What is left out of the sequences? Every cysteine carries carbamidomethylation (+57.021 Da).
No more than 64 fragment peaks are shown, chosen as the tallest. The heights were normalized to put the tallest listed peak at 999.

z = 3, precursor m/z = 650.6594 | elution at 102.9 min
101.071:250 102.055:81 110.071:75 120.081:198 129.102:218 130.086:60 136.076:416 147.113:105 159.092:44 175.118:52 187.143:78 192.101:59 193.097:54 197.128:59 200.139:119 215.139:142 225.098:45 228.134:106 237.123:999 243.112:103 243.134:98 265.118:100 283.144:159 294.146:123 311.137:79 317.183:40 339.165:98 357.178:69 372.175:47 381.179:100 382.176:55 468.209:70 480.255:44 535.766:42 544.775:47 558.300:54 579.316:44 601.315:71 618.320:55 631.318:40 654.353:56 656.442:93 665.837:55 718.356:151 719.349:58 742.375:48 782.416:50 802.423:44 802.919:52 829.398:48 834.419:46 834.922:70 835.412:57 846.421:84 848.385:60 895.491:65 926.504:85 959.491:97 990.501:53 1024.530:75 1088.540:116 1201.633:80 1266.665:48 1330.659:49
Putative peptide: TYQNLEIELQSHLSM[Oxidation]K (0.99)
Modified residues: oxidation on M15
Explained intensity: 71%
Source protein: Keratin, type I cytoskeletal 20 (Krt20, Q9D312)
Protein positions: 299-314
Measured neutral mass: 1948.956 Da
Stretches of unproven order: T1-Y2, Q3-L5, H12-L13
Explained peaks:
101.071	imm(Q)
102.055	imm(E)
110.071	imm(H)
129.102	y(1)-H2O
130.086	y(1)-NH3
136.076	imm(Y)
147.113	y(1)
200.139	int(NL-CO)
215.139	int(LE-CO)
225.098	int(SH)
228.134	int(NL)
237.123	a(2)
243.134	int(LE)
265.118	b(2)
294.146	y(2)
317.183	y(3)-CH4SO
339.165	int(NLE-H2O)
357.178	int(NLE)
372.175	int(EIE)
381.179	y(3)
480.255	y(8)++
535.766	y(9)-H2O++
544.775	y(9)++
601.315	y(10)++
631.318	y(5)
654.353	y(6)-CH4SO
665.837	y(11)++
718.356	y(6)
782.416	y(7)-CH4SO
829.398	y(7)-NH3
834.419	y(14)-H2O++
834.922	y(14)-NH3++
846.421	y(7)
959.491	y(8)
1088.540	y(9)
1201.633	y(10)
1266.665	y(11)-CH4SO
1330.659	y(11)

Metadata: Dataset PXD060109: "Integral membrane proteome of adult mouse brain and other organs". Sample from Mus musculus. Sample conditions: genotype: wild type; material: intestine; extract: integral membrane fraction (carbonate-extracted); time: adult. Peptides were generated by digestion with trypsin.